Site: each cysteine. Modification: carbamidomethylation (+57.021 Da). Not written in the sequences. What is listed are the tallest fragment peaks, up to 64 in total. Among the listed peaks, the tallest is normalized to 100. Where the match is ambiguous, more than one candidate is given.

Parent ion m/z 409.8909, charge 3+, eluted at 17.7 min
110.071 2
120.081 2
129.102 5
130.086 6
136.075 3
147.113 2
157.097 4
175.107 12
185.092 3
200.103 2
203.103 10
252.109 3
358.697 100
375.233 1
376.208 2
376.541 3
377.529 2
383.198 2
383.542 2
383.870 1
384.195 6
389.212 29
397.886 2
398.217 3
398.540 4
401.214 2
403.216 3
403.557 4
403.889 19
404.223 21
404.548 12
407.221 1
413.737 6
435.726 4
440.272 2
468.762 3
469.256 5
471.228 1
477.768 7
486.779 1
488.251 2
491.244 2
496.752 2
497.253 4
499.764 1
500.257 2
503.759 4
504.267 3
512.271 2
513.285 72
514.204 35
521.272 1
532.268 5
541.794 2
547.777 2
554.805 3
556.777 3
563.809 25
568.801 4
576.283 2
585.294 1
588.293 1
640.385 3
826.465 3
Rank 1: TTAQWSLHRK, 0.99
Theoretical neutral mass: 1226.6520 Da | Precursor mass error: -0.9 ppm | Matched intensity: 44% | Precursor neutral mass: 1226.651 Da | Residues whose order the peaks leave open: S6-L7, H8-R9
What each peak is: 110.071: H immonium | 129.102: y1-H2O | 130.086: y1-NH3 | 147.113: y1 | 175.107: a2 | 185.092: b2-H2O | 200.103: int AQ | 203.103: b2 | 376.208: y9 3+ | 403.889: parent-H2O 3+ | 404.223: parent-H2O 3+ iso1 | 413.737: y6 2+ | 440.272: y3 | 468.762: y7-H2O 2+ | 469.256: y7-NH3 2+ | 477.768: y7 2+ | 513.285: y8 2+ | 554.805: y9-H2O 2+ | 563.809: y9 2+ | 640.385: y5 | 826.465: y6

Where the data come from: Sample details: run type: standard. Frag. method: HCD. Material: synthetic peptides.